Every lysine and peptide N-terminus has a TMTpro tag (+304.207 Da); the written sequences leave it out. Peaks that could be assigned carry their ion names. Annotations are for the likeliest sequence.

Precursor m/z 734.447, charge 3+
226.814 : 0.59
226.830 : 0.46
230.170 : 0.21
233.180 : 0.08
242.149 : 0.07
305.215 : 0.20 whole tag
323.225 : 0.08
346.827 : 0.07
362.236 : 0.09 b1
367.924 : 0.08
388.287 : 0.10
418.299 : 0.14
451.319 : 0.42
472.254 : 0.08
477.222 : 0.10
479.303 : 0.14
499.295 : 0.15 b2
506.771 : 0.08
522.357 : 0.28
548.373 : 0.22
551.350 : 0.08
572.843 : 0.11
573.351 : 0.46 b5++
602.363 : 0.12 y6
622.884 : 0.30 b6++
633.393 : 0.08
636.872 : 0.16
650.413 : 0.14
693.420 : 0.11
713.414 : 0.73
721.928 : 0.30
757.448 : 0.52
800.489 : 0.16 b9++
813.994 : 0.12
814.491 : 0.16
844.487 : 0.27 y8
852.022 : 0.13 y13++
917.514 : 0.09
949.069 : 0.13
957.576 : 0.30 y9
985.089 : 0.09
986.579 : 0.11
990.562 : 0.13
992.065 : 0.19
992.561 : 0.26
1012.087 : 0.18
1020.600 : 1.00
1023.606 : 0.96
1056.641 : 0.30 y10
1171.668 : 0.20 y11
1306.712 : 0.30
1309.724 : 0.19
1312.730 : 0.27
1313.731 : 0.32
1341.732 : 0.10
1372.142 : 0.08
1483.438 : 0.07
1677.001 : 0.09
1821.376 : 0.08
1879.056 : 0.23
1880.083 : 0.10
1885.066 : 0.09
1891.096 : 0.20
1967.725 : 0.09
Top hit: GHVKDVILEVTGGIR, probability 99%
Modifications: only the fixed ones; Elemental formula: C86[13C]14H171N23[15N]4O27; Theoretical neutral mass: 2200.3189 Da; Explained intensity: 19%; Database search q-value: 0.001; Precursor neutral mass: 2200.319 Da; Order not shown by the fragments: V3-K4, L8-E9, V10-R15

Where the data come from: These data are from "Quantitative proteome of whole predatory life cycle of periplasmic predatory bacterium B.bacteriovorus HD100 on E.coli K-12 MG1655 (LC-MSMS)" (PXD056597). The sample analysed here came from Bdellovibrio bacteriovorus HD100. Sample conditions: strain: HD100 and K-12 MG1655; material: cell pellet; genotype: wild type; medium: Ca/HEPES buffer. The sample was digested using trypsin. The spectra were recorded on Orbitrap Fusion Lumos.